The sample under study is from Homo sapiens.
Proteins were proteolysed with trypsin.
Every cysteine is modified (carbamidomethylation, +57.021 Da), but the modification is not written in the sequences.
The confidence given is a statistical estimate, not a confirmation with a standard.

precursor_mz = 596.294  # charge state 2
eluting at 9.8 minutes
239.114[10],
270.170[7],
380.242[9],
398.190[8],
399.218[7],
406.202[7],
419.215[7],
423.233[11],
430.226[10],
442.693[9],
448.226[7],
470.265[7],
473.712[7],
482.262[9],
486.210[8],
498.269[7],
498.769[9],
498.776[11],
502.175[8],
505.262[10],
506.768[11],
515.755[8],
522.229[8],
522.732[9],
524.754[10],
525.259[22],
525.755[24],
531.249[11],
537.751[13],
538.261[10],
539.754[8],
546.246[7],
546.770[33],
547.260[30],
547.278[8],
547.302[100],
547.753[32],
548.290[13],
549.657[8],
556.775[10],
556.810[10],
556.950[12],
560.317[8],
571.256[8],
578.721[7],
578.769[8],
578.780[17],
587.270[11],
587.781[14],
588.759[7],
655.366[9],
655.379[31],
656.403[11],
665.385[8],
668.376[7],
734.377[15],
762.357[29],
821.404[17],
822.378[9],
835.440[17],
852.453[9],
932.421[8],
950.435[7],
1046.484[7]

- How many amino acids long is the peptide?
  Number of residues: 10.

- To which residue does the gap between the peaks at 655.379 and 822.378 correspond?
  Taking the difference yields 166.999, in agreement with serine (S) with phosphorylation, residue mass 166.998.

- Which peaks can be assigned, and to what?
    430.226 y4
  655.379 y6 +PK
  822.378 y7 +S[+79.9663]
  950.435 y8 +Q
  539.754 y9^2 +Q
  762.357 b6
  852.453 y8-H3PO4
  932.421 y8-H2O
  547.302 parent-H3PO4^2
  587.781 parent-NH3^2

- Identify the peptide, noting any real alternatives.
  LQQS[+79.9663]PKPGEK - 99%

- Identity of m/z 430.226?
  Peak m/z 430.226 -> y4: the last 4 residues (PGEK), charge 1+.

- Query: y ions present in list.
  y4, y6, y7, y8 and y9.

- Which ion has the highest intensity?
  m/z 547.302 is assigned as parent-H3PO4^2, that is, the whole peptide after loss of phosphoric acid.

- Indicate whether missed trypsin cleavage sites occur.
  No missed cleavages.